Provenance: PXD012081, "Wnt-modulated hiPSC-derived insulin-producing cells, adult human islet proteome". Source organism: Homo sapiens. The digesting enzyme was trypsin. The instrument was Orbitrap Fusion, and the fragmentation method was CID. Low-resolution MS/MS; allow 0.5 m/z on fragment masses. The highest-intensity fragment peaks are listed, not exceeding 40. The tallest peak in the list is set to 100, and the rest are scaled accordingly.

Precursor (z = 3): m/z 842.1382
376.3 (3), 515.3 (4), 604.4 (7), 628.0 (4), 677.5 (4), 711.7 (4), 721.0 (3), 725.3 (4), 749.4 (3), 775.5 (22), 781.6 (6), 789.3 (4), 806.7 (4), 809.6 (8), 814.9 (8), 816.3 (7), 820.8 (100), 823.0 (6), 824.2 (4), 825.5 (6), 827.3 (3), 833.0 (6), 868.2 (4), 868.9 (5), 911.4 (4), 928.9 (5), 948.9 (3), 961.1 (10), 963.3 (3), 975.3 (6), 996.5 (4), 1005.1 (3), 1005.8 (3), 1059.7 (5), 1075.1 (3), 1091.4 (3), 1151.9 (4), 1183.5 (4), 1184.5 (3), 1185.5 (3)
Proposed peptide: (+229.16)-ILM(+15.99)ADADGATK(+229.16)FPDVEK(+229.16)
Est. probability: 0.99
Modifications: a TMT 6/10/11-plex tag on the N-terminus, oxidation on M3, a TMT 6/10/11-plex tag on K11 and a TMT 6/10/11-plex tag on K17 | Theoretical neutral mass: 2523.3863 Da | Mass error: +2.6 ppm | Intensity explained: 27% | Bond coverage: 8 of 16 | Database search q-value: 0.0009 | Protein: Dolichyl-phosphate beta-glucosyltransferase (ALG5, Q9Y673) | Protein positions: 159-175 | Precursor neutral mass: 2523.393 Da
Annotation: {"y1": 376.3, "y3": 604.4, "y10^2+": 775.5, "b11^2+": 781.6, "b5": 789.3, "y5": 816.3, "y11^2+": 833.0, "b14^2+": 961.1, "y6": 963.3, "b7": 975.3, "b16^2+": 1075.1, "y16^2+": 1091.4}